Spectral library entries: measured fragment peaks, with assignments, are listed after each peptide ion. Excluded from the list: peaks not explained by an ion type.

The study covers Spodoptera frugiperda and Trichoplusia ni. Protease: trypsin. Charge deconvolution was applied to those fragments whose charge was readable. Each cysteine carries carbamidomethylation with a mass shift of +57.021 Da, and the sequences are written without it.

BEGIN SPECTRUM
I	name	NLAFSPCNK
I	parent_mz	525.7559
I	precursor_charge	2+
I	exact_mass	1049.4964
Product m/z	height	Annotation
200.14	100	a2
518.24	63	y4
228.13	41	b2
120.08	31	imm F
129.10	30	y1-H2O
823.37	24	y7
605.27	20	y5
258.09	19	int PC
261.16	18	y2
147.11	17	y1
299.17	16	b3
752.34	13	y6
130.09	12	y1-NH3
501.21	12	y4-NH3
211.11	11	b2-NH3
133.04	11	imm C(cam)
421.19	10	y3
372.13	8	int PCN
282.14	7	b3-NH3
END SPECTRUM
Certainty: very high

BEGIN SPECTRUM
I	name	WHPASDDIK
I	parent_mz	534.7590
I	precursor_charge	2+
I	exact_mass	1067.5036
Product m/z	height	Annotation
324.14	100	b2
745.37	64	y7
486.18	61	int PASDD
147.11	38	y1
159.09	38	imm W
110.07	38	imm H
129.10	36	y1-H2O
260.20	30	y2
169.10	24	int PA
130.09	21	y1-NH3
1068.51	20	precursor
141.10	18	int PA-CO
296.15	15	a2
577.28	11	y5
375.22	9	y3
318.09	8	int SDD
648.32	7	y6
599.26	6	int PASDDI
389.13	6	int ASDD
256.13	6	int PAS
727.36	5	y7-H2O
END SPECTRUM
Certainty: very high

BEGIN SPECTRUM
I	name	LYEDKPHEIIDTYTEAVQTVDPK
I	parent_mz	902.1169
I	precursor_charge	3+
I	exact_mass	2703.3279
Product m/z	height	Annotation
244.17	100	y2
249.16	73	a2
136.08	70	imm Y
1012.47	40	b8
277.15	32	b2
1125.56	27	b9
1087.56	22	y10
129.10	22	y1-H2O
1353.67	21	b11
1097.57	18	a9
857.47	17	y8
444.21	15	int QTVD
147.11	14	y1
226.15	14	y2-H2O
687.37	14	y6
559.31	13	y5
986.52	12	y9
359.19	12	y3
235.12	11	int PH
228.13	10	int VQ
302.14	10	int TEA
786.44	10	y7
1454.72	10	b12
984.48	9	a8
265.12	9	int TY
231.10	8	int TE
477.25	8	int PHEI
END SPECTRUM
Certainty: very high

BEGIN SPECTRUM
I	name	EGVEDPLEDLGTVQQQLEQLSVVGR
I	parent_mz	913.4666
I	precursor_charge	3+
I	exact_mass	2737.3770
Product m/z	height	Annotation
887.49	100	y8
232.14	89	y2
517.31	82	y5
1000.58	76	y9
331.21	65	y3
455.21	51	int EDPL
758.45	50	y7
1128.64	45	y10
175.12	39	y1
1256.71	34	y11
630.40	33	y6
430.28	31	y4
326.17	29	int DPL
257.12	28	int QQ
340.19	27	int PLE
1384.75	27	y12
201.12	26	int TV
187.07	23	b2
213.09	19	int DP
530.21	18	b5
END SPECTRUM
Certainty: very high